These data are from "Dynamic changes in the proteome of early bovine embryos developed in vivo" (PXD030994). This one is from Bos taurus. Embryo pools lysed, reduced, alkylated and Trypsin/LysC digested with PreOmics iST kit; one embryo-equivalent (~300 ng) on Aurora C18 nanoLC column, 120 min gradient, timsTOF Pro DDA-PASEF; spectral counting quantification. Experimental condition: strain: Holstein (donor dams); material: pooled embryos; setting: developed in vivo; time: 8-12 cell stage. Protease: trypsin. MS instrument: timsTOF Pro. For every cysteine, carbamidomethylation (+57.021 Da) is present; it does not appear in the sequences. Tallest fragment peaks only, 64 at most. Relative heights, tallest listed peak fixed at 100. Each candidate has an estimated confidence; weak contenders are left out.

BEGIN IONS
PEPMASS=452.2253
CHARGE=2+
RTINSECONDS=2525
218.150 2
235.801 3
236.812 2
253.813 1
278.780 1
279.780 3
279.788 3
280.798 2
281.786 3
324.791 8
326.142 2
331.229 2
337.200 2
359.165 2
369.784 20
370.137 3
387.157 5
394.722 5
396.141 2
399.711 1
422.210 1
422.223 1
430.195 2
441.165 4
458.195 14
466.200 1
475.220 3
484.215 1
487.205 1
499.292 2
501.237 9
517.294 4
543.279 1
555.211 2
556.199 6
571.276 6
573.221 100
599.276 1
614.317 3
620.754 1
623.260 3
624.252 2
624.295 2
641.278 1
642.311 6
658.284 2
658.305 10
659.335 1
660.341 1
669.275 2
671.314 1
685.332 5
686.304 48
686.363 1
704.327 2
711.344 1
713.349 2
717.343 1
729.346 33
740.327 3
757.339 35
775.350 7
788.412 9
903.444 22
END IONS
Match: DDRADLAK
Confidence: 99%
Mods: none
Formula: C36H62N12O15
Precursor error: -10.7 ppm
Intensity explained: 70%
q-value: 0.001
Precursor neutral mass: 902.436 Da
Cleavage: one end was not made by the enzyme
Order taken from the database: none
Fragment matches:
  218.150 y2
  331.229 y3
  337.200 y6++
  359.165 a3
  370.137 b3-NH3
  387.157 b3
  441.165 b4-NH3
  458.195 b4
  517.294 y5
  555.211 b5-H2O
  556.199 b5-NH3
  573.221 b5
  658.305 a6
  669.275 b6-NH3
  686.304 b6
  729.346 a7
  757.339 b7
  788.412 y7
  903.444 parent